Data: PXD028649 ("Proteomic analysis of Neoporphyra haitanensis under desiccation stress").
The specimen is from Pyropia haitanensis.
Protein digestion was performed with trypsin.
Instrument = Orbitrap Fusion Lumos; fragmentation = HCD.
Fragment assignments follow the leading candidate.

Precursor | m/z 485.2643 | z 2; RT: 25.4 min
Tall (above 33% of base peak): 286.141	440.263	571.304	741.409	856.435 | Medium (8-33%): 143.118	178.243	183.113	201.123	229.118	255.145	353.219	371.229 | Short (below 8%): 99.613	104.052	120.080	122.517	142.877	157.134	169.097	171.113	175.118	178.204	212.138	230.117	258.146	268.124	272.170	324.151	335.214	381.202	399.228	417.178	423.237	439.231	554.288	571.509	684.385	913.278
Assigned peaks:
| m/z | ion |
|---|---|
| 440.263 | y4 |
| 571.304 | y5 |
| 741.409 | y7 |
| 286.141 | b3 |
| 856.435 | y8 |
| 229.118 | b2 |
| 201.123 | a2 |
| 371.229 | a4 |
| 255.145 | y2-NH3 |
| 143.118 | int(GI-CO) |
| 272.170 | y2 |
| 684.385 | y6 |
| 175.118 | y1 |
| 423.237 | y4-NH3 |
| 417.178 | int(DGIM) |
| 399.228 | b4 |
| 171.113 | int(GI) |
| 258.146 | a3 |
| 268.124 | b3-H2O |
| 104.052 | immonium M |
| 169.097 | int(PA) |
Candidate: LDGIMPAPR
Conf.: very high
Modifications: none; Molecular formula: C42H72N12O12S; Cleavages seen: 7 of 8; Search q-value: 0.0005; Precursor neutral mass: 968.514 Da; Order not shown by the fragments: P6-A7